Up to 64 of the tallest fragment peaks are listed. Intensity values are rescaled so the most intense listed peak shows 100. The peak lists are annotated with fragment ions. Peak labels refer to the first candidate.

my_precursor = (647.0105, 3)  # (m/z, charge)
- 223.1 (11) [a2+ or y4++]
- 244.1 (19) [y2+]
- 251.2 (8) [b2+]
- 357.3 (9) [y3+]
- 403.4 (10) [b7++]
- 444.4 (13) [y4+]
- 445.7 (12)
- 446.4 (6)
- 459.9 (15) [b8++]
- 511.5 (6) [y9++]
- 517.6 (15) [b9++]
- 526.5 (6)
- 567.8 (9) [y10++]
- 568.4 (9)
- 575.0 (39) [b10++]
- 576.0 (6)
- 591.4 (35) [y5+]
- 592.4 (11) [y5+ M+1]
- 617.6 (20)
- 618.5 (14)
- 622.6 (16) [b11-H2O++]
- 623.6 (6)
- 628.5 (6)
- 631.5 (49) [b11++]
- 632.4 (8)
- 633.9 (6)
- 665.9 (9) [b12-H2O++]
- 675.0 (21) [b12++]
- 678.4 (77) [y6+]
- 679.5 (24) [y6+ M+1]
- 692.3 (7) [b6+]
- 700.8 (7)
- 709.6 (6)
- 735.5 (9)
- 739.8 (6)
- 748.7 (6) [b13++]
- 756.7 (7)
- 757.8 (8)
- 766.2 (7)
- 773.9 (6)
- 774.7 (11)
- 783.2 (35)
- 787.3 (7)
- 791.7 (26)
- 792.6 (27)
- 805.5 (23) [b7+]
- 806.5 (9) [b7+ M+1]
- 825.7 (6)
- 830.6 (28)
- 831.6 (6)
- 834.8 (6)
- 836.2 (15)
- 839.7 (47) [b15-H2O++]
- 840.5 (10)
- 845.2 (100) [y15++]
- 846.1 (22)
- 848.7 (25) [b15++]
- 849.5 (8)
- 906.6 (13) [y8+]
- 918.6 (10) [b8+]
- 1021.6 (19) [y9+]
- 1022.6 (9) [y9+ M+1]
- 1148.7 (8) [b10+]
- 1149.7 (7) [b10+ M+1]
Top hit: SYGDRLLIDDLSFSIPK
Confidence in the match: very high, 99%
Competing matches: none found
Modified residues: none; Elemental formula: C88H139N21O28; Calculated monoisotopic mass: 1938.0098 Da; Error: -0.1 ppm; Explained intensity: 65%; Cleavages seen: 11 of 16; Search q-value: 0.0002; Observed mass: 1938.010 Da

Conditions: The proteins underwent trypsin digestion. Precursors were fragmented using CID; instrument: LTQ Orbitrap Elite. Fragment masses are of low resolution, good to about 0.5 m/z.